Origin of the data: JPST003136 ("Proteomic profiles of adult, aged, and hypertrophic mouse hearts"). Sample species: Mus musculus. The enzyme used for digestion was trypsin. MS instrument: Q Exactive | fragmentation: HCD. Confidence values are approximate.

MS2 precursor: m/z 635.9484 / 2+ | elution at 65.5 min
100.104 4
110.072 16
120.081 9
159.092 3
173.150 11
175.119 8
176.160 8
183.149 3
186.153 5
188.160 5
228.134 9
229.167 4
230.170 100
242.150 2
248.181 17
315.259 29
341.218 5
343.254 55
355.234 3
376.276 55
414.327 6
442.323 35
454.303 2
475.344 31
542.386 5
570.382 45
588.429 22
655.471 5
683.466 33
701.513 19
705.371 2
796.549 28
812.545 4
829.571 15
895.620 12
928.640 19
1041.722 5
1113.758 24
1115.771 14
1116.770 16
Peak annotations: 230.170 = whole tag | 343.254 = b1 | 376.276 = y1 | 570.382 = b3 | 442.323 = b2 | 683.466 = b4 | 475.344 = y2 | 315.259 = a1 | 796.549 = b5 | 588.429 = y3 | 928.640 = y6 | 701.513 = y4 | 829.571 = y5 | 895.620 = b6 | 228.134 = internal VQ | 414.327 = a2 | 341.218 = internal VQL | 655.471 = a4 | 542.386 = a3 | 812.545 = y5-NH3 | 355.234 = internal QLL | 242.150 = internal QL | 454.303 = internal VQLL
Proposed peptides: {"(+229.16)-LVQLLVK(+229.16)": 0.99}
Modified residues: a TMT 6/10/11-plex tag on the N-terminus and a TMT 6/10/11-plex tag on K7; Chemical formula: C55[13C]8H113N11[15N]2O13; Mass error: +2.6 ppm; Bond coverage: 6 of 6; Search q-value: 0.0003; Protein match: Junction plakoglobin (Jup, Q02257); Protein positions: 527-533; Taxon: Mus musculus; Residues the ladder does not order: none